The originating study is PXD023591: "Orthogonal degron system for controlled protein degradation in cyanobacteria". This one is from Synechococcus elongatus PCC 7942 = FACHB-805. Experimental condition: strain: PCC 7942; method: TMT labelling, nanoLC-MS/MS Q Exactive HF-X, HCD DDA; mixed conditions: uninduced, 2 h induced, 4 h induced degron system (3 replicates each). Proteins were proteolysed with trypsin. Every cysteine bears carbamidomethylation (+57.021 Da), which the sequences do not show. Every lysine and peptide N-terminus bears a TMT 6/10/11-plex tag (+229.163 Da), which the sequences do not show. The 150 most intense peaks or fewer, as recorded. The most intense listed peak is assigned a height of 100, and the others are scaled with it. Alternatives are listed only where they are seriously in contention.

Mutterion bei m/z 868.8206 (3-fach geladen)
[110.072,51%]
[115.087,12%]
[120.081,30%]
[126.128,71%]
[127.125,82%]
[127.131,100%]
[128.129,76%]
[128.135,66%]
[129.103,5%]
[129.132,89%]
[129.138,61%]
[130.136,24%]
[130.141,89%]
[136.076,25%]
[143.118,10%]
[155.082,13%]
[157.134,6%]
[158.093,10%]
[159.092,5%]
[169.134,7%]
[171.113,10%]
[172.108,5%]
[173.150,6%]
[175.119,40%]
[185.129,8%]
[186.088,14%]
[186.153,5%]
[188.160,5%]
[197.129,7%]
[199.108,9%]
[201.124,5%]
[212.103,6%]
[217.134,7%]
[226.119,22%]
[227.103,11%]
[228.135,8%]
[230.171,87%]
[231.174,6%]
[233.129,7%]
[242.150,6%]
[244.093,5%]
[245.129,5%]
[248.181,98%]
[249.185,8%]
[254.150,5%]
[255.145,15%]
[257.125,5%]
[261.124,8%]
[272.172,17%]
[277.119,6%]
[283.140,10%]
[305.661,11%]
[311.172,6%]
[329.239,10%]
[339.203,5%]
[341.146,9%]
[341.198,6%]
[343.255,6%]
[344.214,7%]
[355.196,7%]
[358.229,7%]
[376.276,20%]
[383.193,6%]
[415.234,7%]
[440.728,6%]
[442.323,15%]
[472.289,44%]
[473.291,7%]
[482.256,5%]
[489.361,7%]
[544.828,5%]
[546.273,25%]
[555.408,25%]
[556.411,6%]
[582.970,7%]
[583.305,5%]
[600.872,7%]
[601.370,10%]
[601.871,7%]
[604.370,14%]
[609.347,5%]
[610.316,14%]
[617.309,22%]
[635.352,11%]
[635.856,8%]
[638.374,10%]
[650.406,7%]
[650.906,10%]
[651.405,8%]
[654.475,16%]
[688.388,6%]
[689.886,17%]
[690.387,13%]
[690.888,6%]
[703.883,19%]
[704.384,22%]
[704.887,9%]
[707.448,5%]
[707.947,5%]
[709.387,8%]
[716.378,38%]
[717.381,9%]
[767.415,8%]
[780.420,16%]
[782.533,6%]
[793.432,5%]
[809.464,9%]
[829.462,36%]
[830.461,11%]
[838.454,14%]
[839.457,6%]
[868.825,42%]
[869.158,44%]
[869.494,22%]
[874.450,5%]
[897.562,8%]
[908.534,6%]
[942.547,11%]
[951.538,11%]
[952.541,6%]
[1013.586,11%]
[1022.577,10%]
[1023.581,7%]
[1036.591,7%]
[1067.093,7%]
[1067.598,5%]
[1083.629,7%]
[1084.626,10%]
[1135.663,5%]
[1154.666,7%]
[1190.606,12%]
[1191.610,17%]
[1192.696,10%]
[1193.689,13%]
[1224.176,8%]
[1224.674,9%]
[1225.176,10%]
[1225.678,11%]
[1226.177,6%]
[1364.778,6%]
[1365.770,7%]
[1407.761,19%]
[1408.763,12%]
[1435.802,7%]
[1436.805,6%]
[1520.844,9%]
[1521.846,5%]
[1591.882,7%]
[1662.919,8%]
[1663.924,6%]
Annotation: {"175.119": "y1 +R", "272.172": "y2 +P", "472.289": "y4 +SL", "1407.761": "y10", "704.384": "y10^2", "1520.844": "y11 +I", "1591.882": "y12 +A", "1662.919": "y13 +A", "344.214": "b1 +N", "546.273": "b3 +SD", "617.309": "b4 +A", "716.378": "b5 +V", "829.462": "b6 +L", "942.547": "b7 +L", "1013.586": "b8 +A", "1084.626": "b9 +A", "1067.093": "b16^2", "158.093": "y1-17", "255.145": "y2-17", "228.135": "y4-17^2", "688.388": "a5", "868.825": "parent^3", "242.150": "internal AIG", "136.076": "Imm-Y", "159.092": "Imm-W", "230.171": "cleaved tag", "126.128": "reporter", "127.125": "reporter", "127.131": "reporter", "128.129": "reporter", "128.135": "reporter", "129.132": "reporter", "129.138": "reporter", "130.136": "reporter", "130.141": "reporter", "231.174": "cleaved tag 13C", "473.291": "y4 13C", "704.887": "y10^2 13C", "717.381": "b5 13C", "830.461": "b6 13C", "869.158": "parent^3 13C", "869.494": "parent^3 13C2", "1067.598": "b16^2 13C", "1408.763": "y10 13C", "1521.846": "y11 13C", "1663.924": "y13 13C"}
Plausible peptides:
  NSDAVLLAAIGGYKWDSLPR, 0.99
Mods: only the fixed ones
Formula: C113[13C]8H192N28[15N]2O33
Monoisotopic mass: 2603.4477 Da
Precursor mass error: -3.0 ppm
Intensity explained: 56%
Bond coverage: 12 of 19
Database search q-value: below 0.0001
From protein: 3-isopropylmalate dehydrogenase (leuB, Q31N34)
Measured neutral mass: 2603.440 Da